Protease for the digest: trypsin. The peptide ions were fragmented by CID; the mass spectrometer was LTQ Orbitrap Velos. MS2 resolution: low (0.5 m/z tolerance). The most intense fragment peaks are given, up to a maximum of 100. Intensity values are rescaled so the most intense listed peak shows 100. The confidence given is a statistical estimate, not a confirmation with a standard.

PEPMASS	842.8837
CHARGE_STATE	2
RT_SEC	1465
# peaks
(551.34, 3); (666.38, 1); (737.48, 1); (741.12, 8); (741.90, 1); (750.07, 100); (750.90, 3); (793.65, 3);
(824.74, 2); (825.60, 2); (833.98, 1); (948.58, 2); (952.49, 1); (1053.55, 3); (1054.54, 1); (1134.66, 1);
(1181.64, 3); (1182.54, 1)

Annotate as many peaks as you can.
y5 551.34, y6 666.38, y7 737.48, y10 1053.55, y11 1181.64, y14 2+ 750.07, y15 2+ 793.65, b9 948.58, b11 1134.66, y14-H2O 2+ 741.12, y10 isotope 1054.54, y11 isotope 1182.54

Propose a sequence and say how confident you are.
VSPGYQTNTADSGMTR
Reliability: confident

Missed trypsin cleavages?
No, none.

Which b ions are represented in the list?
b9 and b11.